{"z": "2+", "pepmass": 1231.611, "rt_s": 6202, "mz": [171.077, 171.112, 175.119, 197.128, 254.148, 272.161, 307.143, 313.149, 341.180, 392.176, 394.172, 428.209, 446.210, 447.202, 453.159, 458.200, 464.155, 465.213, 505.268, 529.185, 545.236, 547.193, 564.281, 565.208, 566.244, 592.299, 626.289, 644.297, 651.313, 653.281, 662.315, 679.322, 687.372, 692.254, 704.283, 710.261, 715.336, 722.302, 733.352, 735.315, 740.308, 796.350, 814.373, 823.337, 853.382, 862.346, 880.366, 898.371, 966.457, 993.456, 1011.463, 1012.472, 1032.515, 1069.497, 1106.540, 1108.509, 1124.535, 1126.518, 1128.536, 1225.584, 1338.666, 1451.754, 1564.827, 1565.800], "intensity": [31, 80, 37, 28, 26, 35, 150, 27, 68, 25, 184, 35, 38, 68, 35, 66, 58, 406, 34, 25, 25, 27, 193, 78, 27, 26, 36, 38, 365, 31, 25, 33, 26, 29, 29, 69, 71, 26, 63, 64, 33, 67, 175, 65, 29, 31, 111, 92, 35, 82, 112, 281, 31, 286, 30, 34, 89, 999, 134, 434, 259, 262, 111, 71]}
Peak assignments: 171.112 b2+, 254.148 b3-H2O+, 272.161 b3+, 307.143 y2+, 313.149 internal GGPT, 341.180 b4-H2O+, 394.172 y3+, 428.209 b5-H2O+, 447.202 y4-H2O+, 453.159 internal SSDY, 465.213 y4+, 505.268 internal DYIL, 564.281 y5+, 651.313 y6+, 735.315 b8+, 814.373 y7+, 880.366 b9-H2O+, 898.371 b9+, 993.456 b10-H2O+, 1011.463 b10+, 1012.472 y9+, 1069.497 y10+, 1106.540 b11-H2O+, 1108.509 y11-H2O+, 1124.535 b11+, 1126.518 y11+, 1225.584 y12+, 1338.666 y13+, 1451.754 y14+, 1564.827 y15+
First choice: GITSSSSDYILLVGGPTYSVASC(cam)K (high, 99%)
Mods: carbamidomethylation on C23
Formula: C107H172N26O38S
Matched intensity: 78%
Precursor neutral mass: 2461.207 Da
Stretches of unproven order: G1-I2, S4-D8, P16-T17, C23-K24

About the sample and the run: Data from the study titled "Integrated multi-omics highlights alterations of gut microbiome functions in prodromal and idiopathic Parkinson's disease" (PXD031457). The sample: organism: human gut metagenome; material: feces. Protease for the digest: trypsin. The instrument was Q Exactive HF.